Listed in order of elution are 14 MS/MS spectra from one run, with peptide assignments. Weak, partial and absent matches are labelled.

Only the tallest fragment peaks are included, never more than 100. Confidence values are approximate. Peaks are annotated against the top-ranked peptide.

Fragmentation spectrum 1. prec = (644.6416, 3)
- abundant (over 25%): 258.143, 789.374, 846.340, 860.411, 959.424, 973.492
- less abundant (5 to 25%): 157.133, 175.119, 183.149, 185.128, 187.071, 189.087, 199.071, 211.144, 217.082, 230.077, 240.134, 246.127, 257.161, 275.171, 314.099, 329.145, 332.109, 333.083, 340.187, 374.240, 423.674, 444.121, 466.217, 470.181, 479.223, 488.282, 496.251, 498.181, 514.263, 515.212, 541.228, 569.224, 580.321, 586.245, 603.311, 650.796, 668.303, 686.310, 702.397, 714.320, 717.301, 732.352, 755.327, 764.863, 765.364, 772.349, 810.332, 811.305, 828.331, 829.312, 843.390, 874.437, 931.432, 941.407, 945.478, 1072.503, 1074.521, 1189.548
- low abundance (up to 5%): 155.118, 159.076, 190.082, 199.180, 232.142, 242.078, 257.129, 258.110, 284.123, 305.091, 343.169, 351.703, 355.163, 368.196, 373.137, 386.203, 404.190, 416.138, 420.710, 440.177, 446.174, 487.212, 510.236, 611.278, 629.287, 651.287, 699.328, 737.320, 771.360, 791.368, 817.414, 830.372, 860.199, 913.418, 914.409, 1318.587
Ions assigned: 157.13 = LA-CO internal; 159.08 = GE-CO internal; 185.13 = LA internal; 187.07 = GE internal; 230.08 = DN internal; 240.13 = b(2)-H2O; 257.16 = y(2)-H2O; 258.11 = AGE internal; 258.14 = b(2); 275.17 = y(2); 329.15 = DNV internal; 333.08 = N[Deamidated]GC[Carbamidomethyl] internal; 368.20 = b(4)-H2O; 373.14 = AGED internal; 374.24 = y(3); 386.20 = b(4); 416.14 = GEDN internal; 423.67 = b(8)++; 446.17 = N[Deamidated]GC[Carbamidomethyl]I internal; 488.28 = y(4); 496.25 = b(5)-H2O; 514.26 = b(5); 603.31 = y(5); 611.28 = b(6)-H2O; 629.29 = b(6); 668.30 = b(7)-H2O; 686.31 = b(7); 732.35 = y(6); 764.86 = y(14)-H2O++; 765.36 = y(14)-H2O++ M+1; 771.36 = y(7)-H2O; 772.35 = y(7)-NH3; 789.37 = y(7); 828.33 = b(8)-H2O; 829.31 = b(8)-NH3; 843.39 = y(8)-NH3; 846.34 = b(8); 860.41 = y(8); 931.43 = a(9); 941.41 = b(9)-H2O; 959.42 = b(9); 973.49 = y(9); 1072.50 = b(10)
Likeliest peptide: EKGAQN[Deamidated]GC[Carbamidomethyl]ILAGEDNVQK - 99%
Mods: deamidation on N6 and carbamidomethylation on C8 | Mass error: -1.3 ppm | Intensity explained: 62% | Bond coverage: 14 of 17 | Precursor neutral mass: 1930.903 Da | Residues the ladder does not order: E1-K2, G3-A4, Q17-K18

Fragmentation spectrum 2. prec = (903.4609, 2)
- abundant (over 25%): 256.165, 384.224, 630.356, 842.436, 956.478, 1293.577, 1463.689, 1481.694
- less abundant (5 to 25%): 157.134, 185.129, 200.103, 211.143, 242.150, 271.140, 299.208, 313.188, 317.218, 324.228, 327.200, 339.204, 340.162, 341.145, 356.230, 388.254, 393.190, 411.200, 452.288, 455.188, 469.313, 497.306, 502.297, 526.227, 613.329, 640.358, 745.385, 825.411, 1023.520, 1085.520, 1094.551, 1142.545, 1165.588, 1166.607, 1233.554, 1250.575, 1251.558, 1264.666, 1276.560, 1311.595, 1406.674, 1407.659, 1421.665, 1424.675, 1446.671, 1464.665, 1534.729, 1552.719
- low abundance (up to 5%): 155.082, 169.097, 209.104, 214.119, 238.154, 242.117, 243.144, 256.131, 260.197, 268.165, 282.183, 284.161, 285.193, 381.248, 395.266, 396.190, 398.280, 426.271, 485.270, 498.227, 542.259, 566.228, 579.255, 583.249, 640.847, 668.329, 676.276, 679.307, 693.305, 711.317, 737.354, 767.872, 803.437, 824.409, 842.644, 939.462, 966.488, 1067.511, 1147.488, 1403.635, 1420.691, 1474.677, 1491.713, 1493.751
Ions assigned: 155.08 = b(2); 214.12 = a(3); 242.12 = b(3); 396.19 = b(5)-H2O; 542.26 = b(6); 803.44 = y(9); 966.49 = y(10); 1023.52 = y(11); 1094.55 = y(12); 1142.55 = b(13)-NH3; 1165.59 = y(13); 1264.67 = y(14); 1493.75 = y(16)
Likeliest peptide: PGSATQVAAGYGVGVSTAGR - 80%
Precursor neutral mass: 1804.907 Da

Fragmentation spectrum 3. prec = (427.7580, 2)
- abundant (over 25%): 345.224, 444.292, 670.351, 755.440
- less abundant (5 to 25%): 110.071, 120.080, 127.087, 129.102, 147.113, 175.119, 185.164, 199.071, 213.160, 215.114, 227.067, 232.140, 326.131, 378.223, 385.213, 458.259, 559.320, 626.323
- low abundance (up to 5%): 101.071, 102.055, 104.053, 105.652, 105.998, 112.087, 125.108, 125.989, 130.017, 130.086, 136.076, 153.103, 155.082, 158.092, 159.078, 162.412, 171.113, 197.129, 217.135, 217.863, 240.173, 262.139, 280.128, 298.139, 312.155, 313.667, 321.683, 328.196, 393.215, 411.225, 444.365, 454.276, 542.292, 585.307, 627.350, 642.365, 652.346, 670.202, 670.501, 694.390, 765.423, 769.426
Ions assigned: 112.09 = R-NH3 immonium; 158.09 = y(1)-NH3; 171.11 = LG internal; 175.12 = y(1); 185.16 = a(2); 197.13 = LT[Dehydrated] internal; 199.07 = T[Dehydrated]D internal; 213.16 = b(2); 215.11 = y(2)-NH3; 232.14 = y(2); 280.13 = T[Dehydrated]DV-H2O internal; 298.14 = T[Dehydrated]DV internal; 312.16 = LT[Dehydrated]D internal; 321.68 = y(6)++; 328.20 = y(3)-NH3; 345.22 = y(3); 378.22 = y(7)++; 393.22 = b(4)-H2O; 411.23 = b(4); 444.29 = y(4); 542.29 = y(5)-NH3; 559.32 = y(5); 755.44 = y(7)
Likeliest peptide: VLT[Dehydrated]DVLGR - 90%
Mods: dehydration on T3 | Mass error: -0.8 ppm | Intensity explained: 47% | Bond coverage: 7 of 7 | Precursor neutral mass: 853.501 Da | Residues the ladder does not order: none

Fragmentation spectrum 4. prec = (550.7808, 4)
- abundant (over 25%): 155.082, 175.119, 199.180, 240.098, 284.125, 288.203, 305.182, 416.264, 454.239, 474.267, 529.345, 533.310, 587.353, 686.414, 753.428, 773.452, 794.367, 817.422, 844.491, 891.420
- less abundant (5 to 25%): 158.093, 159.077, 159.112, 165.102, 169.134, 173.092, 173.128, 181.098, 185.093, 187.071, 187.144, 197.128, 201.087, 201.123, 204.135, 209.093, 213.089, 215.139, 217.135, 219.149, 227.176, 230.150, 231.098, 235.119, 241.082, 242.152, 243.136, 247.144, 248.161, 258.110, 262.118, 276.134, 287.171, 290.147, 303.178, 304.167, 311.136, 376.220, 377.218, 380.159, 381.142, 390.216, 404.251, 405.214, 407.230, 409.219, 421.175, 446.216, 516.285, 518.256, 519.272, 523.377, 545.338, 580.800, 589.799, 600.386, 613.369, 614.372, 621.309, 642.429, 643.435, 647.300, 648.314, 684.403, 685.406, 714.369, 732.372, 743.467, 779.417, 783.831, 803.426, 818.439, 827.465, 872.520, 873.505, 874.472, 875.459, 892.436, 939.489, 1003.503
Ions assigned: 158.09 = y(1)-NH3; 165.10 = b(4)+++; 175.12 = y(1); 247.14 = b(4)++; 290.15 = y(2); 390.22 = b(7)++; 446.22 = y(7)++; 454.24 = b(8)++; 518.26 = y(4); 589.80 = b(11)-H2O++; 647.30 = y(5); 779.42 = b(7); 794.37 = y(6); 891.42 = y(7)
Likeliest peptide: K[Carbamidomethyl]GLHSQAQSTTLPFEVEDR - 45%; or KGLH[Carbamidomethyl]SQAQSTTLPFEVEDR - 15%; or [Carbamidomethyl]-KGLHSQAQSTTLPFEVEDR - 5%
Precursor neutral mass: 2199.094 Da

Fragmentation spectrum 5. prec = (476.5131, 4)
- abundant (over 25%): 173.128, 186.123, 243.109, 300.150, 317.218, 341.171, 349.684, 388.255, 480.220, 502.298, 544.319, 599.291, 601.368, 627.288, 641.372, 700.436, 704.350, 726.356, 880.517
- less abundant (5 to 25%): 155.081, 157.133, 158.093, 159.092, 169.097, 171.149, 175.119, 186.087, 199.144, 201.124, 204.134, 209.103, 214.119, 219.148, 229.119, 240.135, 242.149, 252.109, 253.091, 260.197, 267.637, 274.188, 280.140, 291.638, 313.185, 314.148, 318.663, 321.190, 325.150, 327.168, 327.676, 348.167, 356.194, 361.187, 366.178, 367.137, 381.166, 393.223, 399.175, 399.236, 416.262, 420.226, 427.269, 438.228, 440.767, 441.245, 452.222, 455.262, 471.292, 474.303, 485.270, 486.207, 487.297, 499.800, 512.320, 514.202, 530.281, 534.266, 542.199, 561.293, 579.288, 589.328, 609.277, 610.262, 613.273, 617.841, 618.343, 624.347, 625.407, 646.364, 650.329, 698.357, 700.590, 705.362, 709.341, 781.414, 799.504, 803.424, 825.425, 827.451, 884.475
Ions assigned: 157.13 = a(2); 158.09 = y(1)-NH3; 159.09 = W immonium; 175.12 = y(1); 321.19 = y(6)++; 393.22 = b(4); 399.24 = y(3)-NH3; 416.26 = y(3); 487.30 = y(4); 530.28 = b(11)-NH3++; 544.32 = y(5); 624.35 = y(6)-NH3; 641.37 = y(6); 650.33 = b(7); 827.45 = y(7); 884.48 = y(8)
Likeliest peptide: IAAHAADLAK[Carbamidomethyl]GWPGAQLR - 30%; or [Carbamidomethyl]-IAAHAADLAKGWPGAQLR - 5%
Precursor neutral mass: 1902.023 Da

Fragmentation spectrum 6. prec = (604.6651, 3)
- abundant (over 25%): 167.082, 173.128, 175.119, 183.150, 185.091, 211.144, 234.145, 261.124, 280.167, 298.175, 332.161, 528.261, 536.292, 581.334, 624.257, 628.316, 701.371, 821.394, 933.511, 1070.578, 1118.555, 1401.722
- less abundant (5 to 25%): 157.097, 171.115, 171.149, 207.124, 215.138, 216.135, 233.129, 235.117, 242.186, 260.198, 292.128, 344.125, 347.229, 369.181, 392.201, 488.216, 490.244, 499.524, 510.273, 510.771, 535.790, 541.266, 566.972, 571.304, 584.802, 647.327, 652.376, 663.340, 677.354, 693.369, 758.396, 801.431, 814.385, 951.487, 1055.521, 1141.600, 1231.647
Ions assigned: 157.10 = PS-CO internal; 167.08 = PS-H2O internal; 183.15 = a(2); 185.09 = PS internal; 207.12 = PH-CO internal; 211.14 = b(2); 216.14 = y(2)-H2O; 233.13 = PY-CO internal; 234.15 = y(2); 235.12 = PH internal; 261.12 = PY internal; 280.17 = b(3)-H2O; 298.18 = b(3); 332.16 = PYA internal; 347.23 = y(3); 535.79 = y(10)++; 566.97 = y(16)+++; 571.30 = y(11)++; 581.33 = y(5); 652.38 = y(6); 701.37 = y(13)++; 801.43 = y(15)++; 933.51 = y(9); 1070.58 = y(10); 1141.60 = y(11); 1231.65 = b(12); 1401.72 = y(13)
Likeliest peptide: LPSLPYAHD[Dehydrated]ALAPHISK - 85%
Mods: dehydration on D9 | Mass error: +0.3 ppm | Intensity explained: 58% | Bond coverage: 11 of 16 | Precursor neutral mass: 1810.973 Da | Residues the ladder does not order: P5-Y6, D9-L11, P13-H14, S16-K17

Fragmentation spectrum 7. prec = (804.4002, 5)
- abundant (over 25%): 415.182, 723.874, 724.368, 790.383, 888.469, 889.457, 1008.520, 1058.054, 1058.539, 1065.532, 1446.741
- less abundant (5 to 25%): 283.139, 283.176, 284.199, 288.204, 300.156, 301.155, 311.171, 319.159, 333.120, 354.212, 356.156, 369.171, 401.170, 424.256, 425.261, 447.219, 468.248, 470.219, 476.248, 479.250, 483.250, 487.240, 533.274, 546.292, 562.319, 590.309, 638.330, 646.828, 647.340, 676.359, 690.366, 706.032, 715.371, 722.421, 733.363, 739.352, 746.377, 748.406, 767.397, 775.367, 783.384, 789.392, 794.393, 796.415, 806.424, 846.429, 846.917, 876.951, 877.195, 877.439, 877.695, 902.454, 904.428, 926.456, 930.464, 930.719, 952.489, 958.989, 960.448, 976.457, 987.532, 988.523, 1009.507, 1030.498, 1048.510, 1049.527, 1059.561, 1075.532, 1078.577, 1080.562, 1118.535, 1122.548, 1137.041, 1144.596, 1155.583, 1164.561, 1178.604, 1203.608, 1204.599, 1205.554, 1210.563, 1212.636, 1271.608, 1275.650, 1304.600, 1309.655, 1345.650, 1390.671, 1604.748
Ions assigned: 283.18 = GKP internal; 288.20 = y(2); 300.16 = b(3); 311.17 = PGGV internal; 356.16 = SPGN internal; 415.18 = b(4); 424.26 = PGGVI internal; 425.26 = y(3); 447.22 = b(9)-H2O++; 476.25 = y(8)++; 533.27 = y(10)++; 562.32 = y(4); 638.33 = y(12)-NH3++; 646.83 = y(12)++; 676.36 = y(5); 715.37 = y(14)-NH3++; 723.87 = y(14)++; 748.41 = y(23)+++; 767.40 = y(15)++; 794.39 = y(16)-NH3++; 846.43 = y(17)++; 952.49 = y(19)++; 1008.52 = y(9); 1009.51 = y(21)++; 1048.51 = y(10)-NH3; 1049.53 = y(22)-NH3++; 1058.05 = y(22)++; 1065.53 = y(10); 1155.58 = b(23)-NH3++; 1178.60 = y(11); 1275.65 = y(12)-NH3; 1446.74 = y(14)
Likeliest peptide: N[Deamidated]AIDVGSRPYGQSAWDGKPGGVISASPGNIGGFGANHHLR - 90%
Mods: deamidation on N1 | Mass error: +0.4 ppm | Intensity explained: 39% | Bond coverage: 18 of 39 | Precursor neutral mass: 4016.965 Da | Residues the ladder does not order: N1-I3, V5-G17, V22-I23, S24-A25, P27-G28, F33-A35, L39-R40

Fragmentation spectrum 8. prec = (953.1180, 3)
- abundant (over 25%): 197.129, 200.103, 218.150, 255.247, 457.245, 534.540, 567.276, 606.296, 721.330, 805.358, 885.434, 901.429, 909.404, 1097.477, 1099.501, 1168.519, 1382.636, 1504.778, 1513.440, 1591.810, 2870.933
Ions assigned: 218.15 = y(2); 606.30 = y(6); 721.33 = y(7); 909.40 = y(9); 1097.48 = y(11); 1168.52 = y(12); 1382.64 = y(14)
Likeliest peptide: ETGTTIDIQEDGTITIASTSTDGMAEAK as its M+1 isotope - 90%
Mods: none | Intensity explained: 37% | Bond coverage: 7 of 27 | Precursor neutral mass: 2856.332 Da (M+1 peak) | Residues the ladder does not order: E1-I14, T15-I16, S18-T19, S20-T21, G23-E26, A27-K28

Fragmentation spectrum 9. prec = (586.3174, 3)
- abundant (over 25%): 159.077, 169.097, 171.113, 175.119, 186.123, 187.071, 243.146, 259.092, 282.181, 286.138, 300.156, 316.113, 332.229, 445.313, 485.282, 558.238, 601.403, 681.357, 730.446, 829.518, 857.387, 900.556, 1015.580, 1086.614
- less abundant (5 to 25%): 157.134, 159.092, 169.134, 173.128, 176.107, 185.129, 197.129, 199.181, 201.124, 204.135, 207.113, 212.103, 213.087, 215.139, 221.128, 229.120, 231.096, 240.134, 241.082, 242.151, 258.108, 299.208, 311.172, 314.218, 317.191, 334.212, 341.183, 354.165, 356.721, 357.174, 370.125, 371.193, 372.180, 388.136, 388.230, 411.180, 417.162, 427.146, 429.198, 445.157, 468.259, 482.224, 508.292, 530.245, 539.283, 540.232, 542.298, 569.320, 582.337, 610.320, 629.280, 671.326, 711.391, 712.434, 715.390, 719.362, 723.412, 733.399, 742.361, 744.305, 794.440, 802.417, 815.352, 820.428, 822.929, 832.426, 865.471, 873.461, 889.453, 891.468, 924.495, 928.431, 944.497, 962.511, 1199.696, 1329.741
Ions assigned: 171.11 = b(2); 186.12 = y(1)-H2O; 204.14 = y(1); 258.11 = ADA internal; 286.14 = DAV internal; 300.16 = b(3); 314.22 = y(2)-H2O; 316.11 = GEE internal; 332.23 = y(2); 356.72 = y(6)-H2O++; 357.17 = ADAV internal; 370.13 = EEE-H2O internal; 371.19 = LADA internal; 388.14 = EEE internal; 429.20 = b(4); 445.16 = GEEE internal; 445.31 = y(3); 508.29 = y(9)++; 530.25 = a(5); 540.23 = b(5)-H2O; 558.24 = b(5); 601.40 = y(5); 671.33 = b(6); 712.43 = y(6)-H2O; 730.45 = y(6); 742.36 = b(7); 829.52 = y(7); 857.39 = b(8); 900.56 = y(8); 928.43 = b(9); 1015.58 = y(9); 1086.61 = y(10); 1199.70 = y(11)
Likeliest peptide: IGEEELADAVEGVLKK[Carbamidomethyl] - 75%
Precursor neutral mass: 1755.930 Da

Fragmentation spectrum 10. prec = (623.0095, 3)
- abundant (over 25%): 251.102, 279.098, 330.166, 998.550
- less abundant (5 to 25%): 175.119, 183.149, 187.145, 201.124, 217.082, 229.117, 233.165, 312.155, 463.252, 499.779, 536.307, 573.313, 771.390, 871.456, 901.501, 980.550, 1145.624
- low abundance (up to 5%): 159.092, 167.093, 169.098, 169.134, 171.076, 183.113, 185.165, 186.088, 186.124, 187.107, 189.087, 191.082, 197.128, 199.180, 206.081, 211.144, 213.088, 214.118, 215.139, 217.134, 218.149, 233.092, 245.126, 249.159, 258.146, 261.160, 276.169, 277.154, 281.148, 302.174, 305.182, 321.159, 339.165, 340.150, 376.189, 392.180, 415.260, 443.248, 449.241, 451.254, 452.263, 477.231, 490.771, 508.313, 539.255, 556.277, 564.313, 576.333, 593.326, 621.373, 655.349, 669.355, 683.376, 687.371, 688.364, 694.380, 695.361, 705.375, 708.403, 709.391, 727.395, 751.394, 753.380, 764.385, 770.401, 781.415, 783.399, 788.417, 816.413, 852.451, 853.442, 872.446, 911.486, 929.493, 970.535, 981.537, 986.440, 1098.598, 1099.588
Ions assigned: 175.12 = y(1); 201.12 = a(2); 229.12 = b(2); 321.16 = y(2)-NH3; 339.17 = b(4)-H2O; 556.28 = b(6); 621.37 = y(5); 669.36 = b(7); 708.40 = y(6); 751.39 = b(8)-NH3; 853.44 = y(7)-H2O; 871.46 = y(7); 970.54 = y(8); 1098.60 = y(9)
Likeliest peptide: IDAGAQLVQVYSGLIYR as its M+1 isotope - 90%
Mods: none | Intensity explained: 11% | Bond coverage: 9 of 16 | Precursor neutral mass: 1866.007 Da (M+1 peak) | Residues the ladder does not order: I1-D2, A3-Q6, G13-Y16

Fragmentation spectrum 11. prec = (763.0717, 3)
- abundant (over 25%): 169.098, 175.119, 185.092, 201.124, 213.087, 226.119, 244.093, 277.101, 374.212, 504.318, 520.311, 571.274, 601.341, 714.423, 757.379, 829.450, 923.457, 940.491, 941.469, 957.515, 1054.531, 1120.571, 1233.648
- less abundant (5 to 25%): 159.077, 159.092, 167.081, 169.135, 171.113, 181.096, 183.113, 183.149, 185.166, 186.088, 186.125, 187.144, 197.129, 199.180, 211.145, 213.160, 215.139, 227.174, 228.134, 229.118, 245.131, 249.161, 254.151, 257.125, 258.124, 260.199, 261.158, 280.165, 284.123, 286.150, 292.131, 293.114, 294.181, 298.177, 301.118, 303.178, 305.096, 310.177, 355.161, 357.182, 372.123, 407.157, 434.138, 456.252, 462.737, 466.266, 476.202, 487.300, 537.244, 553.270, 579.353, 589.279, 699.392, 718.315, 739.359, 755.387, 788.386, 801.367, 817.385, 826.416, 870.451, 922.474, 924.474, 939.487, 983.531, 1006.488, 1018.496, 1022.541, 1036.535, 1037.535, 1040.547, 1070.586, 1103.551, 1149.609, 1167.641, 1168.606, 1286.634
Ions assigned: 167.08 = PS-H2O internal; 169.10 = PA internal; 175.12 = y(1); 183.11 = SL-H2O internal; 183.15 = LP-CO internal; 185.09 = PS internal; 187.14 = TL-CO internal; 197.13 = TL-H2O internal; 199.18 = LL-CO internal; 201.12 = SL internal; 211.15 = LP internal; 215.14 = TL internal; 227.17 = LL internal; 228.13 = LN internal; 229.12 = DL internal; 244.09 = QD internal; 280.17 = PSL-H2O internal; 286.15 = y(2)-NH3; 292.13 = YQ internal; 298.18 = PSL internal; 303.18 = y(2); 357.18 = y(3)-NH3; 374.21 = y(3); 407.16 = YQD internal; 466.27 = PAPSL internal; 476.20 = b(5); 487.30 = y(4); 571.27 = b(6)-H2O; 579.35 = PAPSLL internal; 589.28 = b(6); 601.34 = y(5); 714.42 = y(6); 739.36 = b(8)-H2O; 757.38 = b(8); 829.45 = y(7); 923.46 = b(10)-H2O; 939.49 = y(8)-H2O; 940.49 = y(8)-NH3; 941.47 = b(10); 957.52 = y(8); 1036.54 = b(11)-H2O; 1037.54 = b(11)-NH3; 1054.53 = b(11); 1103.55 = y(9)-NH3; 1120.57 = y(9); 1149.61 = b(12)-H2O; 1167.64 = b(12); 1233.65 = y(10)
Likeliest peptide: SN[Deamidated]ATTLPAPSLLYQDLNLAQR - 95%
Mods: deamidation on N2 | Mass error: +3.4 ppm | Intensity explained: 61% | Bond coverage: 14 of 20 | Precursor neutral mass: 2286.193 Da | Residues the ladder does not order: S1-T5, P7-A8, P9-S10

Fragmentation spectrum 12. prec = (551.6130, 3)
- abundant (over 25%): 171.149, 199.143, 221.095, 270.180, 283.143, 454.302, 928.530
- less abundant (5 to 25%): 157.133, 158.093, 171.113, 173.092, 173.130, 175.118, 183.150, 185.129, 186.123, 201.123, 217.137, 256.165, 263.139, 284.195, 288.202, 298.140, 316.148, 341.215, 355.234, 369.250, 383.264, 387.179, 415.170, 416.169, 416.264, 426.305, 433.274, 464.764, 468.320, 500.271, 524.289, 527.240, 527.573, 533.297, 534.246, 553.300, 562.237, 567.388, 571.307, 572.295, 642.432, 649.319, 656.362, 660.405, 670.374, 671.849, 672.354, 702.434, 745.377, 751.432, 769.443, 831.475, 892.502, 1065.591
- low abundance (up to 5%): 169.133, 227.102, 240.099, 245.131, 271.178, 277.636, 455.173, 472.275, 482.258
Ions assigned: 158.09 = y(1)-NH3; 175.12 = y(1); 271.18 = y(2)-NH3; 283.14 = a(2); 284.20 = GLL internal; 288.20 = y(2); 415.17 = GGYH internal; 464.76 = y(8)++; 524.29 = y(9)-H2O++; 533.30 = y(9)++; 671.85 = y(12)++; 672.35 = y(12)++ M+1; 702.43 = y(6); 745.38 = y(13)++; 831.48 = y(7); 928.53 = y(8); 1065.59 = y(9)
Likeliest peptide: YFGGYHPEMGLLLR - 99%
Mods: none | Mass error: -0.6 ppm | Intensity explained: 31% | Bond coverage: 8 of 13 | Precursor neutral mass: 1651.817 Da | Residues the ladder does not order: G3-Y5, M9-L12

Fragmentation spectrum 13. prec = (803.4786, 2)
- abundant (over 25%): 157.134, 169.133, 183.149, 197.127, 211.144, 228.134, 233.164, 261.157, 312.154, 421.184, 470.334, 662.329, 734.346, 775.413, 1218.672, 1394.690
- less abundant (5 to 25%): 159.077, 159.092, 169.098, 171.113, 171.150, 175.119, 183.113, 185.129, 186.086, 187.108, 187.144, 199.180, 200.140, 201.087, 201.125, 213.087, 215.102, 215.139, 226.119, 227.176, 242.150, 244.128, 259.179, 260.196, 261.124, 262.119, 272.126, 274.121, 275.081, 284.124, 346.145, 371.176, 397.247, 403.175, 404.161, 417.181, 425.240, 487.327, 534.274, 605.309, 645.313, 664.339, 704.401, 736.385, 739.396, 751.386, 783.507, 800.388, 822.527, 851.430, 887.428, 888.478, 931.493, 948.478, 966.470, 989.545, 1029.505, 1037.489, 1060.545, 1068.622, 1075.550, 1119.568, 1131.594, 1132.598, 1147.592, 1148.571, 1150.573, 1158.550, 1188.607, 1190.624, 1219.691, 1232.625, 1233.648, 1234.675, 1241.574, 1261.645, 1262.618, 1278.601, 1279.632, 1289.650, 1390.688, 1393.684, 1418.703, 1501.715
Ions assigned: 169.13 = a(2); 197.13 = b(2); 260.20 = y(2); 312.15 = b(3); 425.24 = b(4); 470.33 = y(4); 783.51 = y(7); 1068.62 = y(10); 1233.65 = b(12)
Likeliest peptide: PVDLIDGIALEPLLK - 50%
Precursor neutral mass: 1604.943 Da

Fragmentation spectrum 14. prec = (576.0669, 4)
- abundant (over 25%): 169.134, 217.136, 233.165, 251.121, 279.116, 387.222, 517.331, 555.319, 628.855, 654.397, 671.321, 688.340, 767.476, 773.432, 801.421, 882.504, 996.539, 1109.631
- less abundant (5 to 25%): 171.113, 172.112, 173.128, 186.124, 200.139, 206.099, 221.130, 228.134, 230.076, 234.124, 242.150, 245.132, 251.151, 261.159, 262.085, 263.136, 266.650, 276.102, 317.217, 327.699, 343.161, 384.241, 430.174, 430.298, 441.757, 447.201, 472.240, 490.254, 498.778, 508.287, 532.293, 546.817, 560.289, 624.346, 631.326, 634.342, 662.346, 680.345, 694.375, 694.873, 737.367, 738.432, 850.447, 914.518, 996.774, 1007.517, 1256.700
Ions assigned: 171.11 = GL internal; 200.14 = IN-CO internal; 217.14 = LM-CO internal; 228.13 = IN internal; 230.08 = ND internal; 233.17 = FI-CO internal; 242.15 = IAG internal; 245.13 = LM internal; 251.12 = MF-CO internal; 251.15 = IH internal; 261.16 = FI internal; 262.09 = b(2); 279.12 = MF internal; 317.22 = y(3); 327.70 = y(6)++; 343.16 = IND internal; 384.24 = y(7)++; 430.17 = b(3)-NH3; 430.30 = y(4); 441.76 = y(8)++; 447.20 = b(3); 498.78 = y(9)++; 517.33 = y(5); 532.29 = a(4); 555.32 = y(10)++; 560.29 = b(4); 624.35 = b(6)-CH4SO; 628.86 = y(11)++; 631.33 = b(5); 654.40 = y(6); 662.35 = b(17)+++; 671.32 = b(6)-NH3; 688.34 = b(6); 694.38 = y(12)++; 694.87 = y(12)++ M+1; 767.48 = y(7); 773.43 = a(7); 801.42 = b(7); 882.50 = y(8); 914.52 = b(8); 996.54 = y(9); 1109.63 = y(10); 1256.70 = y(11)
Likeliest peptide: NM[Oxidation]K[Carbamidomethyl]IAGLLMFINDIHSLGLK - 70%
Precursor neutral mass: 2300.238 Da

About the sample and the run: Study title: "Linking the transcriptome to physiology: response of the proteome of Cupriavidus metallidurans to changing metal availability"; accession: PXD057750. The sample was sourced from Cupriavidus metallidurans CH34. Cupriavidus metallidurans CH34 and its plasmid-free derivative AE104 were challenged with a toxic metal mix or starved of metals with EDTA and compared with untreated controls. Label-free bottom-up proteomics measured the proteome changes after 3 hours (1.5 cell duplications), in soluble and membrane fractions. Sample conditions: medium: Tris-buffered mineral salt medium with sodium gluconate. The sample was digested using trypsin. Instrument and fragmentation method: Orbitrap Exploris 480, HCD.